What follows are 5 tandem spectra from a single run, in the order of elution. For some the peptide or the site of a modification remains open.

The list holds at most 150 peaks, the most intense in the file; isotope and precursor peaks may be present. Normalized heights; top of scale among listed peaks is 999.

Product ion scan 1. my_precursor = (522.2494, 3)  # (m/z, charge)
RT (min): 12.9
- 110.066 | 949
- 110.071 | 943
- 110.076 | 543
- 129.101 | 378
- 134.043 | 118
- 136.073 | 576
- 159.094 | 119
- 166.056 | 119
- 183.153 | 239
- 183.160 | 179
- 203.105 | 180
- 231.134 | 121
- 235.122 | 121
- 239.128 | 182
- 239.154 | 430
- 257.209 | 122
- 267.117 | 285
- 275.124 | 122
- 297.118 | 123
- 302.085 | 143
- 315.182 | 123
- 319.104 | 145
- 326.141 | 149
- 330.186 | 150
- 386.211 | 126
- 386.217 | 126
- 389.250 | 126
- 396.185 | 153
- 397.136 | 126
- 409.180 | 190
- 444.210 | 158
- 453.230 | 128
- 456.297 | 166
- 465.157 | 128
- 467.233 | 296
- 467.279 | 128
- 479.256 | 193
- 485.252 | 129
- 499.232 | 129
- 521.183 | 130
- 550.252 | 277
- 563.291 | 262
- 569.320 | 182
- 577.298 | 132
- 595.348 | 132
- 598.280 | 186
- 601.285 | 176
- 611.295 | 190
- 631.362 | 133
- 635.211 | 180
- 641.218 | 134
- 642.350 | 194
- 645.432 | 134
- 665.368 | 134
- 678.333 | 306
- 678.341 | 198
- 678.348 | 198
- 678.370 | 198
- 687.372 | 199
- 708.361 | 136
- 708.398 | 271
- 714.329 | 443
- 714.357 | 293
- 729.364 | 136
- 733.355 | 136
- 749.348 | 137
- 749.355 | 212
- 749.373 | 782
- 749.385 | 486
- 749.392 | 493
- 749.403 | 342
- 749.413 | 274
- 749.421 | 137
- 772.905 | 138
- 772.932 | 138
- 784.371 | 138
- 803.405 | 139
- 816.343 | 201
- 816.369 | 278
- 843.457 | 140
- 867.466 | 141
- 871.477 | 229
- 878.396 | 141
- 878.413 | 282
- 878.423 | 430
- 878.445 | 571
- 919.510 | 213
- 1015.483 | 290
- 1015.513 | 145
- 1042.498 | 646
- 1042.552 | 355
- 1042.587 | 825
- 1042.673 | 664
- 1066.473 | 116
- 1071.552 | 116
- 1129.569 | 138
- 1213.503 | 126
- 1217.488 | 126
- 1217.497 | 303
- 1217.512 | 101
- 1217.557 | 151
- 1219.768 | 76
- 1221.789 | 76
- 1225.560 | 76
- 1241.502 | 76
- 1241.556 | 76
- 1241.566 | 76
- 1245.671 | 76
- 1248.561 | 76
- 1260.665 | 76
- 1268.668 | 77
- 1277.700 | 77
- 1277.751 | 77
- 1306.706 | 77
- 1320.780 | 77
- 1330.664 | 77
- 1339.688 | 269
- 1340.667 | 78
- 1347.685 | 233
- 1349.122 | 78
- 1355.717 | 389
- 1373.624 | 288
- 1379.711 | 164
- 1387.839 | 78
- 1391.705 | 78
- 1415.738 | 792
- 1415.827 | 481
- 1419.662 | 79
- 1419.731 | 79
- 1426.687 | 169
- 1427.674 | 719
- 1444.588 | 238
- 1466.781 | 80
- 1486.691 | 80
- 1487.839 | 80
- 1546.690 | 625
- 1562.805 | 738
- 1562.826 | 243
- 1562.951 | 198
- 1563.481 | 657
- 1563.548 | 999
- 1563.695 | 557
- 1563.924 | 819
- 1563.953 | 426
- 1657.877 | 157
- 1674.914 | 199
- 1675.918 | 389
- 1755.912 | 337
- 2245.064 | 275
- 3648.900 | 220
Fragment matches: 577.298 y(4), 678.341 y(5) +T, 749.373 y(6) +A, 878.423 y(7) +E, 1015.483 y(8) +H, 1217.557 y(10) +SD, 1427.674 y(12) +PI, 714.329 y(12)²⁺, 235.122 b(2) +HP, 550.252 b(5) +ISD, 816.369 b(7) +HE, 444.210 b(8)²⁺ +A, 499.232 y(8)-H2O²⁺, 330.186 b(3)-H2O, 110.071 imm H, 159.094 imm W
Suggested sequence: HPISDHEATLRCW, 0.50; else HPLSDHEATLRCW, 0.50
Mass alone cannot separate the I and L versions.

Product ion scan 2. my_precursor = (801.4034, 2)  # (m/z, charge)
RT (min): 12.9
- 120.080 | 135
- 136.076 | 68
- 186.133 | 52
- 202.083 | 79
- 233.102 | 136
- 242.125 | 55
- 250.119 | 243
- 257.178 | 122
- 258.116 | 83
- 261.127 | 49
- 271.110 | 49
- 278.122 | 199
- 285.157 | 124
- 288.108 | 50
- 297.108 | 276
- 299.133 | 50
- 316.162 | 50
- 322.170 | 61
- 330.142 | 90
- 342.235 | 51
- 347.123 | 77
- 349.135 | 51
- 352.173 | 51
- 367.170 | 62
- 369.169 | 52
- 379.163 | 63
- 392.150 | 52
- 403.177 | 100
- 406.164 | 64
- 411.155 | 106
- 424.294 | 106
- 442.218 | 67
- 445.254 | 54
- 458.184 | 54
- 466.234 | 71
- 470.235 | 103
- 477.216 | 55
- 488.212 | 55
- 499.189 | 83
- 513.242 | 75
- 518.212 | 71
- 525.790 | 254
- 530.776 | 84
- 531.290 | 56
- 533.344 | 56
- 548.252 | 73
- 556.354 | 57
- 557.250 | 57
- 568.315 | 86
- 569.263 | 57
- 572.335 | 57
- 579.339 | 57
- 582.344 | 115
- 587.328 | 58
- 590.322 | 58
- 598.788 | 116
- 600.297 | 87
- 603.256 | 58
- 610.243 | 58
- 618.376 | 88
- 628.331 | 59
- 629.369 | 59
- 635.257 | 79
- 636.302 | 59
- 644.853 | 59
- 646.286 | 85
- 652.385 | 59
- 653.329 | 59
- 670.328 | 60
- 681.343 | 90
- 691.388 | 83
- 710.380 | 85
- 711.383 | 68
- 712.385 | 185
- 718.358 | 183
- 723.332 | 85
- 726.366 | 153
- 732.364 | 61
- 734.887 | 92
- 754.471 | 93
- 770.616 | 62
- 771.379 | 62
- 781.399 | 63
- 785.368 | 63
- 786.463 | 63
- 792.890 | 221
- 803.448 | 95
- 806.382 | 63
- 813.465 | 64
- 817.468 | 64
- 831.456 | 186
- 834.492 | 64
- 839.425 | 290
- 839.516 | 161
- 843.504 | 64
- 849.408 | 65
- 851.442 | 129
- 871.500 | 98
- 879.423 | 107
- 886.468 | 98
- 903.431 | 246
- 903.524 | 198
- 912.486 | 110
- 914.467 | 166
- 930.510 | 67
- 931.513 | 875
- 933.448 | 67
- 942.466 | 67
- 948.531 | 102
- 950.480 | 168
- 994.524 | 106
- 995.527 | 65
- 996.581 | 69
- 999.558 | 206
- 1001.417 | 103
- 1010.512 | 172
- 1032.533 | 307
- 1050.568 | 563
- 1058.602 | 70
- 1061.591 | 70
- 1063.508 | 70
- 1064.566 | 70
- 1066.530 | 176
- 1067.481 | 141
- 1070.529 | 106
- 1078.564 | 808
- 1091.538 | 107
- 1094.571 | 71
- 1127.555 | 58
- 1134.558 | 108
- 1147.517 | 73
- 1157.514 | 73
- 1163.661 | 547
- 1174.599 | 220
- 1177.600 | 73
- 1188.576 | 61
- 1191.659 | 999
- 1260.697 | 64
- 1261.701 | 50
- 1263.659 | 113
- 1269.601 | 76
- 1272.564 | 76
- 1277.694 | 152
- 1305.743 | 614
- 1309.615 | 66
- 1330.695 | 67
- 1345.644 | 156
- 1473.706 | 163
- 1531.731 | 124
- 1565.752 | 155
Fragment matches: 297.108 y(2) +YD, 411.155 y(3) +N, 785.368 y(6) +NFL, 1473.706 y(13), 556.354 b(5), 817.468 b(8) +SSS, 931.513 b(9) +N, 1078.564 b(10) +F, 1191.659 b(11) +L, 734.887 b(13)²⁺ +NY, 1272.564 y(11)-NH3, 636.302 y(11)-H2O²⁺, 914.467 b(9)-NH3, 530.776 b(10)-H2O²⁺, 1174.599 b(11)-NH3, 587.328 b(11)-H2O²⁺, 644.853 b(12)-NH3²⁺, 726.366 b(13)-NH3²⁺, 1163.661 a(11), 792.890 p-NH3²⁺, 120.080 imm F, 136.076 imm Y
Suggested sequence: KAIRSSSSNFLNYD, 0.99
Mass error: +4.8 ppm
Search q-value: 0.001
Protein: Mucin-13 (MUC13, Q9H3R2)
Taxon: Homo sapiens

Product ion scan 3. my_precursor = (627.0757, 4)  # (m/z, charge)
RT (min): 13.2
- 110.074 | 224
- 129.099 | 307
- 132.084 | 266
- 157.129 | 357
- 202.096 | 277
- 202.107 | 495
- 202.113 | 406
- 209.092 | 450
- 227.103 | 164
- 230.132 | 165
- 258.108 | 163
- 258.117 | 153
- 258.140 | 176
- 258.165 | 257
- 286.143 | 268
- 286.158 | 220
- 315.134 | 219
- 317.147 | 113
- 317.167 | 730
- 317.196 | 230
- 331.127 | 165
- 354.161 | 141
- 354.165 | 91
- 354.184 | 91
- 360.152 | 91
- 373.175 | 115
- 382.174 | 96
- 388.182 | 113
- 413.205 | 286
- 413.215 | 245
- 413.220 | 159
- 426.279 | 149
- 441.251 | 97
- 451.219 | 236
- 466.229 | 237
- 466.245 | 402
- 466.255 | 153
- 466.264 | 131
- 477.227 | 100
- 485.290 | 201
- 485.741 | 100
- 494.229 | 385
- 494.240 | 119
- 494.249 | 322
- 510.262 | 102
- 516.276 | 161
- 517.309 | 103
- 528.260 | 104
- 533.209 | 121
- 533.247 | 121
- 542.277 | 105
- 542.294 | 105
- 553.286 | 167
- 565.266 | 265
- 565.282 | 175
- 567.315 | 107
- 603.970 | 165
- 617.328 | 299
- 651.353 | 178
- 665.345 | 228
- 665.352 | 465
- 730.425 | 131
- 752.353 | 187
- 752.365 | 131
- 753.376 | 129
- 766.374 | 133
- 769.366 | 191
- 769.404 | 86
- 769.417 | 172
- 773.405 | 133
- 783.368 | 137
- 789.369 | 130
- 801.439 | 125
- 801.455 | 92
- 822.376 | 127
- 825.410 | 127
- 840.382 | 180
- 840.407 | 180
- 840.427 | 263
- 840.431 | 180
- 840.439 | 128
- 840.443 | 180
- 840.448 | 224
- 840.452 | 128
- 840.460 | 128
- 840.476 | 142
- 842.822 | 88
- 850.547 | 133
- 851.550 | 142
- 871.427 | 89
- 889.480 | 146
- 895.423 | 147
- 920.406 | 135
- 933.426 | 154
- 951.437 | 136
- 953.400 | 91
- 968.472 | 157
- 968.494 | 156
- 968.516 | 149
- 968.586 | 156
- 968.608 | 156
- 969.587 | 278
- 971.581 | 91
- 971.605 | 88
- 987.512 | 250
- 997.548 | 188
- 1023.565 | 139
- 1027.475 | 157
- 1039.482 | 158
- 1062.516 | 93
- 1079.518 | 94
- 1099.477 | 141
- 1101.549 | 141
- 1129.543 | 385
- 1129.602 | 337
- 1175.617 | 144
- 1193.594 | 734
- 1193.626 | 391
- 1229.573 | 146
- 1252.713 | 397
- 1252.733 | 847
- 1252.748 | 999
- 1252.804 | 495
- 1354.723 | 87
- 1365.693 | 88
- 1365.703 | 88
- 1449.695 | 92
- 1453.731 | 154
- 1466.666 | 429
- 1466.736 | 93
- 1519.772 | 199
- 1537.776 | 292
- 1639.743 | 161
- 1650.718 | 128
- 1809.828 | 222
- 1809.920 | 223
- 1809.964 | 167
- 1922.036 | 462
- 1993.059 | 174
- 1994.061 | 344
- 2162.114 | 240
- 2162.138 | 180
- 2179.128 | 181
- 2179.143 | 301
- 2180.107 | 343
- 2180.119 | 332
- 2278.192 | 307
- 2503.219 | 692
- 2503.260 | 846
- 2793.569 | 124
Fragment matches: 413.215 y(3) +HEK, 840.427 y(7), 968.472 y(8) +Q, 1193.594 y(10) +PQ, 1365.693 y(12) +AT, 1466.736 y(13) +T, 1809.920 y(17), 603.970 y(17)³⁺, 1994.061 y(19) +AI, 665.345 y(19)³⁺, 2180.107 y(20) +W, 227.103 b(2) +EP, 1537.776 b(15), 769.417 b(15)²⁺, 258.140 y(2)-H2O, 752.353 y(6)-NH3, 951.437 y(8)-NH3, 1079.518 y(9)-NH3, 1449.695 y(13)-NH3, 2162.114 y(20)-H2O, 209.092 b(2)-H2O, 494.249 b(4)-H2O, 565.282 b(5)-H2O, 1193.626 b(12)-H2O, 1519.772 b(15)-H2O, 494.240 internal QEVH, 110.074 imm H
Suggested sequence: EPVWAIGTGKTATPQQAQEVHEK, 0.90
Mass error: +3.1 ppm
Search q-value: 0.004
Protein: Triosephosphate isomerase (TPI1, P60174)
Taxon: Homo sapiens

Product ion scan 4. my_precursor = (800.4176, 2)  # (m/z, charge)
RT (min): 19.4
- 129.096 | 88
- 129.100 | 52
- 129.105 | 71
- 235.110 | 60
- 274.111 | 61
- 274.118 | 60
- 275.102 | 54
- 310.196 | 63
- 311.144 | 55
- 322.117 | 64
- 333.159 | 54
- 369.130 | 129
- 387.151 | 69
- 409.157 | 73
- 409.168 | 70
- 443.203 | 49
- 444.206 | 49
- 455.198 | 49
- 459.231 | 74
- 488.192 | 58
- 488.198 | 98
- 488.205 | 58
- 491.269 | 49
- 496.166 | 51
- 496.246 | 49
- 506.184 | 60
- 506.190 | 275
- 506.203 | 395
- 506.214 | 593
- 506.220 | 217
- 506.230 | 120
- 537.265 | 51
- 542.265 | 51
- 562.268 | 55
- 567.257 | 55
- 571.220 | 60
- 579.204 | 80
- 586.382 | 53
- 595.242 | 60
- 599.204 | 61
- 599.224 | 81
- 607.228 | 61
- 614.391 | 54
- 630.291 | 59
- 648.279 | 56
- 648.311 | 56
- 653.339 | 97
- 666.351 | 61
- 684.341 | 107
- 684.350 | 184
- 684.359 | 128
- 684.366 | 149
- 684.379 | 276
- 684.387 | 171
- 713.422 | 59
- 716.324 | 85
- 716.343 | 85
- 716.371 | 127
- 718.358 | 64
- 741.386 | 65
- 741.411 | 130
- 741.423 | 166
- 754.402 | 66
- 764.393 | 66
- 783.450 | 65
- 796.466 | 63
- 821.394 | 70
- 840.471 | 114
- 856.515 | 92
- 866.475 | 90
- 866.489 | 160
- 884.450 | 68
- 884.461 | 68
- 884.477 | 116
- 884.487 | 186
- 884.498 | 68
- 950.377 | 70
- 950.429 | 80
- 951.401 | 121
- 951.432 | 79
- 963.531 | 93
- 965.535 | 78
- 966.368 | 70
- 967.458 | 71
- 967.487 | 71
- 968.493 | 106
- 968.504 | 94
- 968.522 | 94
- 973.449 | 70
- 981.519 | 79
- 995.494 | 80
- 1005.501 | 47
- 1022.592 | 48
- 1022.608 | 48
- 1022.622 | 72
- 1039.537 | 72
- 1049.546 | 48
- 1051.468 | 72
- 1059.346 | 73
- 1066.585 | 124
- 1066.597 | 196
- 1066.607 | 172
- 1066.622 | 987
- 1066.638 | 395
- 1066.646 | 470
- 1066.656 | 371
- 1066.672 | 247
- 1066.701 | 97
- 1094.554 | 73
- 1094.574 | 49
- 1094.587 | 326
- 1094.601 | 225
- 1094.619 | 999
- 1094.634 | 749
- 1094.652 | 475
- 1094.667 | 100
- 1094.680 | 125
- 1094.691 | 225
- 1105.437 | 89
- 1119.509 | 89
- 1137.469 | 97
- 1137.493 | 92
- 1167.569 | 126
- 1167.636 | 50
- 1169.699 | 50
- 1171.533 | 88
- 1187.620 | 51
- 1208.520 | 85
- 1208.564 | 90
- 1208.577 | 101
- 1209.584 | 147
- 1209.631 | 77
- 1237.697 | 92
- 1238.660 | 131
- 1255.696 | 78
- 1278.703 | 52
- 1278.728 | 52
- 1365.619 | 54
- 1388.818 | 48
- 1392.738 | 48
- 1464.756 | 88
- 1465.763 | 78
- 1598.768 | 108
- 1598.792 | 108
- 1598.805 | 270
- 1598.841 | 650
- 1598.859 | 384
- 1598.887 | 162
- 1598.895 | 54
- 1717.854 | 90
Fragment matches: 409.157 y(4), 506.214 y(5) +P, 716.343 y(7) +PI, 684.366 b(6), 783.450 b(7) +V, 884.487 b(8) +T, 981.519 b(9) +P, 491.269 b(9)²⁺, 1094.619 b(10) +I, 1278.703 b(12) +PS, 488.198 y(5)-H2O, 666.351 b(6)-H2O, 866.475 b(8)-H2O, 963.531 b(9)-H2O, 1066.622 a(10)
Suggested sequence: IGRIEDVTPIPSDST, 0.90
Mass error: +3.4 ppm
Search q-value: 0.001
Protein: Small ribosomal subunit protein uS11 (RPS14, P62263)
Taxon: Homo sapiens

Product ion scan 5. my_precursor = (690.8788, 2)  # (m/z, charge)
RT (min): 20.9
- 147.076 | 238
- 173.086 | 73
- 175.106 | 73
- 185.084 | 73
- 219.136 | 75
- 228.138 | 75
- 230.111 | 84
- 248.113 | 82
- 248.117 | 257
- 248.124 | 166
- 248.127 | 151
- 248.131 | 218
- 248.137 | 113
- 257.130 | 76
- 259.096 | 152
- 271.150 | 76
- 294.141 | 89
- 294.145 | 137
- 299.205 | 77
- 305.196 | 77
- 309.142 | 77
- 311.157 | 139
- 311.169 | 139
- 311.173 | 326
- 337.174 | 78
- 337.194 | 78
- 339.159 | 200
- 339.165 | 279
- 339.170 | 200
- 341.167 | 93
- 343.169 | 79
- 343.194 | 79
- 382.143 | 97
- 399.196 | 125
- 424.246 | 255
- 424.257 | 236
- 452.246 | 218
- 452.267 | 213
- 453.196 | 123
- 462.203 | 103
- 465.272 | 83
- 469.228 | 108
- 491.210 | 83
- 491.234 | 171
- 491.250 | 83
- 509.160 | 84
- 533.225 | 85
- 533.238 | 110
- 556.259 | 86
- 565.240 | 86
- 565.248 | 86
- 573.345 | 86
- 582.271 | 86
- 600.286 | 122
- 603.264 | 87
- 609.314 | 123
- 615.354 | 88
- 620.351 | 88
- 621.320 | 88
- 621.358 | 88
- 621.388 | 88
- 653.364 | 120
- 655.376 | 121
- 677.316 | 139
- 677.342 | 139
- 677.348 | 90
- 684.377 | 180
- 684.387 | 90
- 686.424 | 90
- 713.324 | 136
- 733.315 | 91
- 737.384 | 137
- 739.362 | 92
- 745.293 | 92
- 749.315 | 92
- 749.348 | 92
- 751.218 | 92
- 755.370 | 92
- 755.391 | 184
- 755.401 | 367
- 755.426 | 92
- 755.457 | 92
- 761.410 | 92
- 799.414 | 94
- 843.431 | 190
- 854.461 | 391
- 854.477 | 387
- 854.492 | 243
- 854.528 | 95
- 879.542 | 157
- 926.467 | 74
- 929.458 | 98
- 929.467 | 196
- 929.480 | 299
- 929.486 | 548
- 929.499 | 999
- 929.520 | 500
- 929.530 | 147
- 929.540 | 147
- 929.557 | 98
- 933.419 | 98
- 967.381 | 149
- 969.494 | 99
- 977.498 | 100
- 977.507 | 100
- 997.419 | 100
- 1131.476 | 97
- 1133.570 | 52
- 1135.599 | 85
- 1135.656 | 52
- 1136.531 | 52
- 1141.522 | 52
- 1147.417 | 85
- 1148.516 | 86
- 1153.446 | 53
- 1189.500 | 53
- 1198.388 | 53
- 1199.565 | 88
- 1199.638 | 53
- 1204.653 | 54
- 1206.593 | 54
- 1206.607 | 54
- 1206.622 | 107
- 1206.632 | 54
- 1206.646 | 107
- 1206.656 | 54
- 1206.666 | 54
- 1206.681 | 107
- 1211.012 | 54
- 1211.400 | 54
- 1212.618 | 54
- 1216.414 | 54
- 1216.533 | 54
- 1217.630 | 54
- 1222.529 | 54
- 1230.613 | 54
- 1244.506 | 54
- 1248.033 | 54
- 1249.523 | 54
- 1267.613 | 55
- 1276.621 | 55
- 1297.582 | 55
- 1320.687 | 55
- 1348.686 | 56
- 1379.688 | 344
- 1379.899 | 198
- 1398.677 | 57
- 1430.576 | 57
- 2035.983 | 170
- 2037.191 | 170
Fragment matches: 175.106 y(2) +VG, 573.345 y(7), 761.410 y(9) +ST, 929.499 y(11) +PA, 339.165 b(3) +[Gln->pyro-Glu]-QNI, 452.246 b(4) +I, 620.351 b(6) +PA, 1135.599 b(12), 1206.646 b(13) +A, 653.364 b(14)²⁺ +V, 311.173 a(3), 424.257 a(4)
Suggested sequence: [Gln->pyro-Glu]-QNIIPASTGAAKAVG, 0.99
Mass error: +1.6 ppm
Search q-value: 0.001
Protein: Glyceraldehyde-3-phosphate dehydrogenase (GAPDH, P04406)
Taxon: Homo sapiens

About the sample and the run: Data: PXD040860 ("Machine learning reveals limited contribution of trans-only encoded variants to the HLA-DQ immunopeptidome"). Taxon: Homo sapiens. Conditions of this sample: run type: fraction series; strain: IHW09052; material: HLA-homozygous B lymphoblastoid cells; medium: RPMI with 15% fetal bovine serum and sodium pyruvate; extract: HLA-DQ-bound peptides (SPVL3 antibody affinity eluate); fraction: RP-HPLC fraction 20. These are peptides measured without any protease digest. MS/MS acquired on TripleTOF 5600.